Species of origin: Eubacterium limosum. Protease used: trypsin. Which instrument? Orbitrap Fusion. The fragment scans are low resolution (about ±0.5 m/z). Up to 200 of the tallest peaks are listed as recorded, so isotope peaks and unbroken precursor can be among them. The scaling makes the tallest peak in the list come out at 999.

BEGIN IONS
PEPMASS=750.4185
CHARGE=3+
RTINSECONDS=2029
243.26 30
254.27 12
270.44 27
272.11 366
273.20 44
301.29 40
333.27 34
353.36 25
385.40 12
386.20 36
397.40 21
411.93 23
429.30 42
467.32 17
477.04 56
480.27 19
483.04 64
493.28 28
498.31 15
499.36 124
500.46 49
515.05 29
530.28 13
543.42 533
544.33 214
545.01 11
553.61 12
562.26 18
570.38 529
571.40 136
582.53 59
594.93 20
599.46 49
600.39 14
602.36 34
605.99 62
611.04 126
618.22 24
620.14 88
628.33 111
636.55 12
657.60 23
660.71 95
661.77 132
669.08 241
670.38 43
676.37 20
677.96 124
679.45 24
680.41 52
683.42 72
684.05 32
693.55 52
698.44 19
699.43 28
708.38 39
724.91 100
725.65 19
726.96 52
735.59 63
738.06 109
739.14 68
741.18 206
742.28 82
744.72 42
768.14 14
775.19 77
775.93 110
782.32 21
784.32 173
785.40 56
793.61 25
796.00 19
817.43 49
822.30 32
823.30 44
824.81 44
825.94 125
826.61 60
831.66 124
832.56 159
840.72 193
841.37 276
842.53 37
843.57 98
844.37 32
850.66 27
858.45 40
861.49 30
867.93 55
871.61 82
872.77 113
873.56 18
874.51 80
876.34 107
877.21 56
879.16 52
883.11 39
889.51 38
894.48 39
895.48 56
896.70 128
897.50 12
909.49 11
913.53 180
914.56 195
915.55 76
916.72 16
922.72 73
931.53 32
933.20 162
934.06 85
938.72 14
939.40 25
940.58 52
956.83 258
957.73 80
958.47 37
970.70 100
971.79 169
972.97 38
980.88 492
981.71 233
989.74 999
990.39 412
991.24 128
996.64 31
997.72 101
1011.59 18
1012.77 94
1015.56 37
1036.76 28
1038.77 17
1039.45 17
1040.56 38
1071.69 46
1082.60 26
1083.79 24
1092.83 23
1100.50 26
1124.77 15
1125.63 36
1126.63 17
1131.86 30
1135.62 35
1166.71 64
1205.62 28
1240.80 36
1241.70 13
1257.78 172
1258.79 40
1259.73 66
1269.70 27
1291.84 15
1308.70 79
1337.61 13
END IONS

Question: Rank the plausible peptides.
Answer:
- GLWNKPTVLNNVETLANIPR (prob. 99%)

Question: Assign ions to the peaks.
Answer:
272.11	y2
499.36	y4
500.46	y4 13C
570.38	y5
571.40	y5 13C
599.46	b5
600.39	b5 13C
669.08	b12++
683.42	y6
784.32	y7 or b14++
825.94	y15++
831.66	b15-H2O++
840.72	b15++
876.34	b16++
913.53	y8
933.20	b17++
980.88	b18-H2O++
989.74	b18++
1012.77	y9
1240.80	y11
1241.70	y11 13C